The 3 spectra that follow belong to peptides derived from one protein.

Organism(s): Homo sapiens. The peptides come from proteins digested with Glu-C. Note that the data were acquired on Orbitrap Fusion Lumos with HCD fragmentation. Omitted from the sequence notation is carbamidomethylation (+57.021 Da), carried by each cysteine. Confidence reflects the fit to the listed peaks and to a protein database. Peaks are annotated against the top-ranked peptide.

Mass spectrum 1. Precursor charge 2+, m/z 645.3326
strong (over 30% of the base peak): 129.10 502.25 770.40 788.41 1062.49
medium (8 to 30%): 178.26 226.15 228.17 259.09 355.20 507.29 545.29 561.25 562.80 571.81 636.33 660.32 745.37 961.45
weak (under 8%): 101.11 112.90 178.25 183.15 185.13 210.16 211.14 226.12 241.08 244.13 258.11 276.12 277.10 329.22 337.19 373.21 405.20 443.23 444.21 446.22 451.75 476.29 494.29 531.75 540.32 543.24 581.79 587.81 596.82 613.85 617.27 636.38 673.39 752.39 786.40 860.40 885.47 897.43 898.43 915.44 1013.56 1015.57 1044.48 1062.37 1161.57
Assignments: a1 101.11, b2-H2O 210.16, b2-NH3 211.14, int(PK) 226.15, b2 228.17, int(DK) 244.13, y2-H2O 259.09, y2 277.10, b3 329.22, int(PKE-H2O) 337.19, int(PKE) 355.20, y3 405.20, b8²⁺ 443.23, int(TTDK) 446.22, y4 502.25, b9²⁺ 507.29, y9²⁺ 531.75, b5 545.29, b10-H2O²⁺ 562.80, b10²⁺ 571.81, y5 617.27, precursor-H2O²⁺ 636.33, b6 673.39, y6 745.37, b7-H2O 770.40, b7 788.41, y7 860.40, b8 885.47, y8 961.45, b9 1013.56, y9-H2O 1044.48, y9 1062.49, y10 1161.57
Putative IDs:
1) KVTTDKDPKEE [0.99]

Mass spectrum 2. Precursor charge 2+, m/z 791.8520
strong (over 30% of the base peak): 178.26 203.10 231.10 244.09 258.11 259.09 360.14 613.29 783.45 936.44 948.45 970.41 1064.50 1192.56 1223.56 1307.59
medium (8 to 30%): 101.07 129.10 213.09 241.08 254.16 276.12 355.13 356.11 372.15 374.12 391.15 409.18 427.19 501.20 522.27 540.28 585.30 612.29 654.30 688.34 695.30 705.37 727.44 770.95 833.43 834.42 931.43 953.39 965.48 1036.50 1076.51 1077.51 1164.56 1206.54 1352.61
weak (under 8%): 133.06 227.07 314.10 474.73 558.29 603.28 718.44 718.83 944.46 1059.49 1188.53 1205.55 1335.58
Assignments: Imm-Q 101.07, a2 203.10, b2-H2O 213.09, b2 231.10, int(QD) 244.09, int(PR) 254.16, y2-H2O 258.11, y2-NH3 259.09, y2 276.12, b3 360.14, int(QQD) 372.15, y3-NH3 374.12, y3 391.15, y4-H2O 501.20, a5 585.30, y10-H2O²⁺ 603.28, y10²⁺ 612.29, b5 613.29, b11²⁺ 654.30, int(PPEQQD) 695.30, int(PRPPEQ) 705.37, b8 936.44, y8-NH3 953.39, y8 970.41, a9 1036.50, b9 1064.50, a10 1164.56, b10 1192.56, y10-H2O 1205.55, y10-NH3 1206.54, y10 1223.56, b11 1307.59, y11-NH3 1335.58, y11 1352.61
Putative IDs:
1) TEEPRPPEQQDQE [0.99]

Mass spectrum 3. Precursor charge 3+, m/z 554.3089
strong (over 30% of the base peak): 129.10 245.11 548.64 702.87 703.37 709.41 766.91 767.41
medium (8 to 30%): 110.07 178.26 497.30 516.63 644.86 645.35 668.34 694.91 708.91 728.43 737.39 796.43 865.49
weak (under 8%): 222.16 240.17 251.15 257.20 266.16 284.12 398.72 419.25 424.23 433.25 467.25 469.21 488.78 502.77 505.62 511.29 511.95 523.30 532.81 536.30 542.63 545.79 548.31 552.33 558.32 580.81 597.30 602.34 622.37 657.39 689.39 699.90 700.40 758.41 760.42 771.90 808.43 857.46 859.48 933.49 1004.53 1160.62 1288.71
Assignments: Imm-H 110.07, b2²⁺ 129.10, b2-NH3 240.17, y2 245.11, b2 257.20, int(HK) 266.16, y7²⁺ 398.72, int(AKSH) 424.23, b8²⁺ 433.25, y8²⁺ 467.25, y4 469.21, b9-NH3²⁺ 488.78, b9²⁺ 497.30, y9²⁺ 502.77, b10²⁺ 532.81, precursor-H2O³⁺ 548.31, precursor-NH3³⁺ 548.64, b5 558.32, y5 597.30, y12²⁺ 645.35, b6 657.39, y6 668.34, b13-H2O²⁺ 699.90, b13-NH3²⁺ 700.40, y13²⁺ 702.87, y13²⁺ 13C 703.37, b13²⁺ 708.91, b13²⁺ 13C 709.41, b7 728.43, y14²⁺ 766.91, y14²⁺ 13C 767.41, y7 796.43, b8 865.49, y8 933.49, y9 1004.53
Putative IDs:
1) KKDSVVAHKAKSHPE [0.99]

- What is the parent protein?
  E3 ubiquitin-protein ligase ZFP91 (ZFP91, Q96JP5).

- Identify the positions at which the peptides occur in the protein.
  TEEPRPPEQQDQE (5-17), KVTTDKDPKEE (118-128), KKDSVVAHKAKSHPE (441-455).

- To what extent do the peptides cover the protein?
  Coverage 7% (39/570 residues).